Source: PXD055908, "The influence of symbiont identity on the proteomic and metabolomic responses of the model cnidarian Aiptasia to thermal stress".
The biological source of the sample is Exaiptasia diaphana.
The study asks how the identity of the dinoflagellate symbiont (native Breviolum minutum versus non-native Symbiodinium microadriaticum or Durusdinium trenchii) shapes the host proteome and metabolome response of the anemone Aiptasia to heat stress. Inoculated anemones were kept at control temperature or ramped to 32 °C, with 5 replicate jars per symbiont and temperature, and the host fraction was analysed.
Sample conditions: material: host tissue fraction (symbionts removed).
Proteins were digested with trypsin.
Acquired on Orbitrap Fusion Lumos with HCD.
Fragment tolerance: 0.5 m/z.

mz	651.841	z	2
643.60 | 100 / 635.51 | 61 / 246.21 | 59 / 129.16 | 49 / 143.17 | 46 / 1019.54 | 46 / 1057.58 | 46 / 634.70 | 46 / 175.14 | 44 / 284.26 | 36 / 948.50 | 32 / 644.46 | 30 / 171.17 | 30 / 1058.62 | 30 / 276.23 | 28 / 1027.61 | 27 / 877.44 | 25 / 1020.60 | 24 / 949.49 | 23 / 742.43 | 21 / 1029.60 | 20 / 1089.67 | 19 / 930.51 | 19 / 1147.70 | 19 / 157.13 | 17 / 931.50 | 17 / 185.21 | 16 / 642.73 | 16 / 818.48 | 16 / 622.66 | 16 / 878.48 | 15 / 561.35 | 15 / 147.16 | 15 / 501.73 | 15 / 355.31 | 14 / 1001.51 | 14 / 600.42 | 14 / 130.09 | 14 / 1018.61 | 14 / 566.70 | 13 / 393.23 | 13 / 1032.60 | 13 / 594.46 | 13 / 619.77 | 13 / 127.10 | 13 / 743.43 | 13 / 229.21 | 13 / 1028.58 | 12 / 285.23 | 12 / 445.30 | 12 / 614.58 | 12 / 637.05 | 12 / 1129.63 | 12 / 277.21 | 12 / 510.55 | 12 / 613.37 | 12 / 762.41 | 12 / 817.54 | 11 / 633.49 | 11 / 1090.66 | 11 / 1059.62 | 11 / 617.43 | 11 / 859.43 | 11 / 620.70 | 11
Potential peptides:
  [+57.0215]-RASIQEVSEAR (confidence 65%)
Assignments:
175.14: y1 +R
246.21: y2 +A
561.35: y5 +VSE
818.48: y7 +QE
931.50: y8 +I
1018.61: y9 +S
1089.67: y10 +A
285.23: b2 +[+57.0215]-RA
613.37: b5 +SIQ
742.43: b6 +E
1057.58: b9 +VSE
157.13: y1-H2O
229.21: y2-NH3
445.30: y4-NH3
1001.51: y9-NH3
355.31: b3-NH3
1029.60: a9
743.43: b6 iso1
1058.62: b9 iso1
1090.66: y10 iso1